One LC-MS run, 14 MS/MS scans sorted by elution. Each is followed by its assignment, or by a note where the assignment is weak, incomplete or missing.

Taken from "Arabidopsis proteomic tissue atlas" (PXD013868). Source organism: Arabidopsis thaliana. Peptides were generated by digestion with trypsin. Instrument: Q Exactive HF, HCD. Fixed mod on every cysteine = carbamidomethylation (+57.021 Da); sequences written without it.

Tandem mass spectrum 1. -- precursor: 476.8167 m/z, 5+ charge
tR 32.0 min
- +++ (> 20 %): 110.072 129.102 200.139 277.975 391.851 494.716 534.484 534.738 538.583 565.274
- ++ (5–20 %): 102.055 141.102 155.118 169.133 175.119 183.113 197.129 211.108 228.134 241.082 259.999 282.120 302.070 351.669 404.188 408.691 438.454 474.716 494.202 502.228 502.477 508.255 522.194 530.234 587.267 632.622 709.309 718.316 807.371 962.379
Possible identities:
  NLEEGSHPVEN(+0.98)GKGDGGHGGFER - fairly confident
Intensity explained: 53%
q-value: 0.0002
Stretches of unproven order: N1-L2, E3-H7, P8-V9, E10-N11, G12-K13, G14-D15, G20-E22
Annotated peaks: 102.055 immonium E | 110.072 immonium H | 169.133 int(PV-CO) | 175.119 y1 | 197.129 int(PV) | 200.139 a2 | 211.108 b2-NH3 | 228.134 b2 | 282.120 int(GSH) | 351.669 y6 2+ | 391.851 y12 3+ | 408.691 y8 2+ | 494.716 y10 2+ | 508.255 y4 | 538.583 y16 3+ | 565.274 y5 | 709.309 y14 2+ | 718.316 y21 3+ | 807.371 y16 2+

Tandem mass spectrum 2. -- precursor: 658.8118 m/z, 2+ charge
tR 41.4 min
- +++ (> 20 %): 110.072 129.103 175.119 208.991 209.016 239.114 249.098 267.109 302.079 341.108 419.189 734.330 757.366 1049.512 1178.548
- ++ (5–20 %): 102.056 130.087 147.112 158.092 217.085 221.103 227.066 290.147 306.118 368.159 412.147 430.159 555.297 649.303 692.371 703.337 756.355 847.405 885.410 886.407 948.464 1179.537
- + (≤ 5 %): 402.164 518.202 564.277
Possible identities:
  HETTISLDEDR with an M+1 precursor - confident
Intensity explained: 60%
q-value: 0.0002
Stretches of unproven order: S6-D8
Annotated peaks: 102.056 immonium E | 110.072 immonium H | 158.092 y1-NH3 | 175.119 y1 | 239.114 a2 | 249.098 b2-H2O | 267.109 b2 | 290.147 y2 | 368.159 b3 | 402.164 y3-NH3 | 419.189 y3 | 564.277 b5-H2O | 649.303 precursor-H2O 2+ | 734.330 y6 | 847.405 y7 | 948.464 y8 | 1049.512 y9 | 1178.548 y10

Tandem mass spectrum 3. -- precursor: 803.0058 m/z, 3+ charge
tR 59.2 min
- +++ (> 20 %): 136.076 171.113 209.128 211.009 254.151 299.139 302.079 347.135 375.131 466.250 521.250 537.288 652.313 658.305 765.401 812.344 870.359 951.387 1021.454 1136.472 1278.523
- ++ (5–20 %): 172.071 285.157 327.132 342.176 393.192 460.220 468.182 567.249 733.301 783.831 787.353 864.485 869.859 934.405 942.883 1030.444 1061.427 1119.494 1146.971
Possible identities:
  IGNGYYDGTNNTDSFEHQMSR with an M+1 precursor - confident
Intensity explained: 41%
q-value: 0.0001
Stretches of unproven order: N10-T12, M19-R21
Annotated peaks: 136.076 immonium Y | 171.113 b2 | 285.157 b3 | 342.176 b4 | 393.192 y3 | 521.250 y4 | 658.305 y5 | 733.301 y12 2+ | 783.831 y13 2+ | 787.353 y6 | 812.344 y14 2+ | 869.859 y15 2+ | 870.359 y15 2+ iso1 | 934.405 y7 | 942.883 y16-NH3 2+ | 951.387 y16 2+ | 1021.454 y8 | 1061.427 y18 2+ | 1136.472 y9 | 1146.971 y20 2+

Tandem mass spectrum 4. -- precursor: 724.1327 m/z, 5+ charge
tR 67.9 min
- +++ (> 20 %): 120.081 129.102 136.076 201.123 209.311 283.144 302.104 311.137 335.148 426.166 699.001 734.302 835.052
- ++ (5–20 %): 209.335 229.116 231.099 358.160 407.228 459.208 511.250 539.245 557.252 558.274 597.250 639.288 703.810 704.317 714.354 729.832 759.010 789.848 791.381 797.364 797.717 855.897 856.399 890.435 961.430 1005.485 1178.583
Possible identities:
  VSIHDSEDAKFNDINM(+15.99)ANGNGYTVFDAQHPYK with an M+3 precursor - tentative
  VSIHDSEDAKFNDINM(+15.99)ANGN(+0.98)GYTVFDAQHPYK with an M+2 precursor - doubtful
  VSIHDSEDAKFNDINM(+15.99)AN(+0.98)GNGYTVFDAQHPYK with an M+2 precursor - doubtful
The 1 Da shift has two readings: isotope or deamidation.
Annotated peaks for the leading candidate: 120.081 immonium F | 129.102 y1-H2O | 136.076 immonium Y | 407.228 y3 | 729.832 b13 2+ | 855.897 y15 2+ | 856.399 y15 2+ iso1 | 1005.485 y8

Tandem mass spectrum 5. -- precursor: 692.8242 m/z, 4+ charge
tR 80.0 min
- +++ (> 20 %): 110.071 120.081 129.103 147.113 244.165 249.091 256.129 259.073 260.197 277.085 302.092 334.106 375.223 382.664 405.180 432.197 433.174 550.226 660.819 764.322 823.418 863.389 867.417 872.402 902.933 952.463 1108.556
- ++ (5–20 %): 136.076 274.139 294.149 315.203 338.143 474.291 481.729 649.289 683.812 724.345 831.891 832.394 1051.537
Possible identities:
  HAEPDVDVVAANTFNWKPEDTDAPK with an M+2 precursor - fairly confident
Intensity explained: 54%
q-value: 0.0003
Stretches of unproven order: H1-E3, P4-D5, N12-T13, F14-K17, P18-D22
Annotated peaks: 110.071 immonium H | 120.081 immonium F | 129.103 y1-H2O | 147.113 y1 | 244.165 y2 | 315.203 y3 | 338.143 b3 | 382.664 b7 2+ | 432.197 b8 2+ | 481.729 b9 2+ | 550.226 b5 | 649.289 b6 | 724.345 y12 2+ | 764.322 b7 | 831.891 y14 2+ | 832.394 y14 2+ iso1 | 863.389 b8 | 867.417 y15 2+ | 872.402 y8 | 902.933 y16 2+ | 952.463 y17 2+

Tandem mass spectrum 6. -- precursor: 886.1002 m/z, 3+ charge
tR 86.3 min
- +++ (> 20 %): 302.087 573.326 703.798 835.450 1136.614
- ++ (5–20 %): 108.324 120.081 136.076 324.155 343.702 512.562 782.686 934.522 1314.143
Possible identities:
  GVSHPPEPDDM(+15.99)DLITTVYVPISEK with an M+1 precursor - tentative
Annotated peaks: 136.076 immonium Y | 324.155 int(PPE) | 573.326 y5 | 703.798 b13 2+ | 835.450 y7 | 934.522 y8 | 1136.614 y10

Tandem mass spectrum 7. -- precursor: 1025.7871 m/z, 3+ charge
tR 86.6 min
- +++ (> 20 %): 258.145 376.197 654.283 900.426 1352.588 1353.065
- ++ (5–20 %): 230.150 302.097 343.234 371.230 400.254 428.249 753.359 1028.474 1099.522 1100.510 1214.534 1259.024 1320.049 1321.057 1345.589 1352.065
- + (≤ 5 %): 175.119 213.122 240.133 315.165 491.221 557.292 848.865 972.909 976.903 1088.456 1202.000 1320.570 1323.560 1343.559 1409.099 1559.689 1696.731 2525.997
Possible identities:
  SGILGENNNMVTM(+15.99)HDVMDAQFVYDNSR with an M+2 precursor - fairly confident
  SGILGENNNM(+15.99)VTMHDVMDAQFVYDNSR with an M+2 precursor - doubtful
The site of the modification is ambiguous.
Intensity explained: 73%
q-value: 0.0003
Stretches of unproven order: S1-I3, N8-V11, T12-M13, D15-V16, N25-S26
Annotated peaks for the leading candidate: 175.119 y1 | 230.150 a3 | 240.133 b3-H2O | 258.145 b3 | 343.234 a4 | 371.230 b4 | 376.197 y3 | 400.254 a5 | 428.249 b5 | 491.221 y4 | 557.292 b6 | 654.283 y5 | 753.359 y6 | 848.865 y14 2+ | 900.426 y7 | 972.909 y16 2+ | 1028.474 y8 | 1099.522 y9 | 1202.000 y20 2+ | 1214.534 y10 | 1259.024 y21 2+ | 1323.560 y22 2+ | 1343.559 y23-NH3 2+ | 1345.589 y11 | 1352.065 y23 2+ | 1559.689 y13 | 1696.731 y14

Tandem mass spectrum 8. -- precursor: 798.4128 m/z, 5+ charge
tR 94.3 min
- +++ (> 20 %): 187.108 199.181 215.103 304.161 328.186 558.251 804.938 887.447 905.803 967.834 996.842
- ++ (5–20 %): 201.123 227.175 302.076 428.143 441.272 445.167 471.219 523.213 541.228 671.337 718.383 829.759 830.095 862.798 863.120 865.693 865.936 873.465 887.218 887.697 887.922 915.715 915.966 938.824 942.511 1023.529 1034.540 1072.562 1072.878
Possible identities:
  DVIISGGENISSVEVENVVYHHPAVLEASVVARPDER with an M+2 precursor - fairly confident
Intensity explained: 69%
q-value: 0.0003
Stretches of unproven order: D1-V2, S5-E8, E14-V15, E16-V19, Y20-H21, P23-D35, E36-R37
Annotated peaks: 187.108 a2 | 199.181 int(II-CO) | 201.123 int(IS) | 215.103 b2 | 227.175 int(II) | 304.161 y2 | 328.186 b3 | 441.272 b4 | 804.938 y15 2+ | 829.759 y22 3+ | 830.095 y22 3+ iso1 | 873.465 y16 2+ | 905.803 y24 3+ | 938.824 y25 3+ | 967.834 y26 3+ | 996.842 y27 3+ | 1023.529 y18 2+ | 1034.540 y28 3+ | 1072.562 y29 3+

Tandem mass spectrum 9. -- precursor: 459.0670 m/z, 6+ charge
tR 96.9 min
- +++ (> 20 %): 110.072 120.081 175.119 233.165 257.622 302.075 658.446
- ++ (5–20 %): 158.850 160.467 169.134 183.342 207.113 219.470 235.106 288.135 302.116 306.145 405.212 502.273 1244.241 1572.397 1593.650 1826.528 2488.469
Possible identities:
  ASFVPVLFGHALDDDFIRPHHSDR with an M+1 precursor - tentative
Annotated peaks: 110.072 immonium H | 120.081 immonium F | 175.119 y1 | 207.113 int(SF-CO) | 235.106 int(SF) | 257.622 y4 2+ | 288.135 b3-H2O | 306.145 b3 | 405.212 b4 | 502.273 b5

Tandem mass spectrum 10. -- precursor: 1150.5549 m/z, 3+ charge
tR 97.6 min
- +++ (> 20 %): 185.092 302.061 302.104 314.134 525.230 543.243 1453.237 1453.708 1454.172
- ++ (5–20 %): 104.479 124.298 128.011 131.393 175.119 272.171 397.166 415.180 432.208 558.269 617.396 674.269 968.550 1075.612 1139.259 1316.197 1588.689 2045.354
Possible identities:
  SPETQPIEETALEVYN(+0.98)DTEM(+15.99)VSPETQPIKR with an M+1 precursor - tentative
  SPETQPIEETALEVYNDTEM(+15.99)VSPETQPIKR with an M+2 precursor - doubtful
The 1 Da shift has two readings: isotope or deamidation.
Annotated peaks for the leading candidate: 175.119 y1 | 185.092 b2 | 314.134 b3 | 397.166 b4-H2O | 415.180 b4 | 525.230 b5-H2O | 543.243 b5 | 968.550 y8 | 1453.708 y25 2+

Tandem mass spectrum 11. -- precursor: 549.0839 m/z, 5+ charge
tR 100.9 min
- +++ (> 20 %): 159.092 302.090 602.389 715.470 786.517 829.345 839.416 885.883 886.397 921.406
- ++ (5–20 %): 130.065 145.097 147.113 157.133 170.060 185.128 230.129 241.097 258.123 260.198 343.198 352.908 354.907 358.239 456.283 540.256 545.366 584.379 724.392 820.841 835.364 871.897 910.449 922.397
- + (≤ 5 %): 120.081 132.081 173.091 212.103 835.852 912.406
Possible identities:
  ATGDVHIDDHHTNEDIALAIGTALLK with an M+1 precursor - fairly confident
Intensity explained: 59%
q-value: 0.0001
Stretches of unproven order: A1-T2, G3-D15, T22-L24
Annotated peaks: 145.097 a2 | 147.113 y1 | 157.133 int(IA-CO) | 173.091 b2 | 185.128 int(IA) | 212.103 b3-H2O | 260.198 y2 | 343.198 int(AIGT) | 358.239 y7 2+ | 545.366 y5 | 584.379 y6-H2O | 602.389 y6 | 715.470 y7 | 786.517 y8 | 820.841 b15-NH3 2+ | 829.345 b15 2+ | 885.883 b16 2+ | 912.406 b17-H2O 2+ | 921.406 b17 2+

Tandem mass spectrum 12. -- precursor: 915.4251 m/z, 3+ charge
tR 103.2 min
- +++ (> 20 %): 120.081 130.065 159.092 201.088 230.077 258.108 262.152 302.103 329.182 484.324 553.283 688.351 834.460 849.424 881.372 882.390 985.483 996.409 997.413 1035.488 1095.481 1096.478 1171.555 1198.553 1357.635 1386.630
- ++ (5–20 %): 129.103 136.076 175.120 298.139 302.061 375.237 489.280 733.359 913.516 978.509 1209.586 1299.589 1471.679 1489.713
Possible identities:
  ARDTMLPAEWWSTYGESCLNLSR with an M+1 precursor - confident
Intensity explained: 46%
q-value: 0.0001
Stretches of unproven order: A1-L6, P7-E9, G15-E16, S17-L19
Annotated peaks: 136.076 immonium Y | 159.092 immonium W | 175.120 y1 | 201.088 int(AE) | 262.152 y2 | 298.139 int(PAE) | 375.237 y3 | 489.280 y4 | 688.351 b6 | 849.424 y7 | 985.483 b9 | 1035.488 y9 | 1171.555 b10 | 1198.553 y10 | 1299.589 y11 | 1357.635 b11 | 1386.630 y12

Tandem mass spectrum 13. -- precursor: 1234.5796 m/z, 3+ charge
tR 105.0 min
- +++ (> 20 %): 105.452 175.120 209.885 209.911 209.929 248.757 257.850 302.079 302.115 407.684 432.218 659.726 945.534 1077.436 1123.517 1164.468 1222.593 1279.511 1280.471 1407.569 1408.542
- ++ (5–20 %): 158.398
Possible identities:
  APLSGNMMHIAVVGINNQMSLLQDSGDEDQTQER with an M+3 precursor - tentative
  APLSGNMMHIAVVGINN(+0.98)QMSLLQDSGDEDQTQER with an M+2 precursor - doubtful
  APLSGNMMHIAVVGIN(+0.98)NQMSLLQDSGDEDQTQER with an M+2 precursor - doubtful
The 1 Da shift has two readings: isotope or deamidation.
Annotated peaks for the leading candidate: 175.120 y1 | 432.218 y3 | 1077.436 y9 | 1123.517 b11 | 1164.468 y10 | 1222.593 b12 | 1279.511 y11 | 1407.569 y12

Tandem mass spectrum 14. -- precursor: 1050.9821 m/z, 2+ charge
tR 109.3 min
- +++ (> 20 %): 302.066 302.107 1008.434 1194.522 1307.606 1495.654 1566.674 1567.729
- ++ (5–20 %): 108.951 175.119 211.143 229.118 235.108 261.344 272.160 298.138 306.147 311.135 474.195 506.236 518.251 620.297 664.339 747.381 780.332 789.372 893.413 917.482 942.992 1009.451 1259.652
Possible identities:
  VESFAAGMLWDLCNTTER with an M+1 precursor - confident
Intensity explained: 56%
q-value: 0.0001
Stretches of unproven order: V1-E2, S3-A6, G7-M8, N14-E17
Annotated peaks: 175.119 y1 | 229.118 b2 | 235.108 int(SF) | 298.138 b3-H2O | 306.147 int(SFA) | 620.297 y5 | 780.332 y6 | 893.413 y7 | 1008.434 y8 | 1194.522 y9 | 1307.606 y10 | 1495.654 y12